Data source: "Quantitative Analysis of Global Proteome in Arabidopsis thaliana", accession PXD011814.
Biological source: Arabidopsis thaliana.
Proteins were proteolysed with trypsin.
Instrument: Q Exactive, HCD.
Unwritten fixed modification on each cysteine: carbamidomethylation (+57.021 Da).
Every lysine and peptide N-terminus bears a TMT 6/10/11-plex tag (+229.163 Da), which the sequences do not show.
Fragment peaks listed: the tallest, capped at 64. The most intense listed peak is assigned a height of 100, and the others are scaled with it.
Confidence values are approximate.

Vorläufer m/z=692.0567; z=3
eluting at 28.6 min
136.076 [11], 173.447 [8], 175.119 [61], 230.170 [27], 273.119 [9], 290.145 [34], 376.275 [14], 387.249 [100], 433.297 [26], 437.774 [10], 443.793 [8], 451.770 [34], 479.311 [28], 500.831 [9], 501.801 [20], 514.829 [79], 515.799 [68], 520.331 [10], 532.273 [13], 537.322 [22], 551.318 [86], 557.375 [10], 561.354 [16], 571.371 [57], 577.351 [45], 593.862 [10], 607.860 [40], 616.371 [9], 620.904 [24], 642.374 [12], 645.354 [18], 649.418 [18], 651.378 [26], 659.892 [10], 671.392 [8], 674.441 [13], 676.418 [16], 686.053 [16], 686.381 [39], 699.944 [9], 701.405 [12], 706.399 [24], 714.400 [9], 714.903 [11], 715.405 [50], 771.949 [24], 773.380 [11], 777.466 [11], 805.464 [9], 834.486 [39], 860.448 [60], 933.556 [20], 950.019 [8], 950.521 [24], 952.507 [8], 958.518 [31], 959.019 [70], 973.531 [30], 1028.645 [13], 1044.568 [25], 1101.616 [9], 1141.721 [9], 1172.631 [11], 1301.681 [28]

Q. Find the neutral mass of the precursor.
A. The m/z less the proton mass (1.00728), all multiplied by 3, is 2073.148 Da.

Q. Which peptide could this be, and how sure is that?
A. KADEQALSQLLEDR
Confidence: near certain, 99%
Runners-up: -

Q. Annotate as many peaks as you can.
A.
b3^2 387.249
b6^2 551.318
b5^2 515.799
y1 175.119
y7 860.448
b9^2 715.405
b7^2 607.860
parent-NH3^3 686.381
b4^2 451.770
y2 290.145
y8 973.531
tag ion 230.170
b8^2 651.378
y9 1044.568
b10^2 771.949
b9-H2O^2 706.399
b13^2 950.521
y5 645.354
parent-H2O^3 686.053
y4 532.273
b8-H2O^2 642.374
y10 1172.631
y2-NH3 273.119

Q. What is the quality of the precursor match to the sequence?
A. +0.5 ppm, based on a calculated m/z of 692.0563.

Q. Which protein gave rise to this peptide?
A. Signal recognition particle 43 kDa protein, chloroplastic (CAO, O22265), residues 138 to 151 (not unique: other genes encoding it, 3).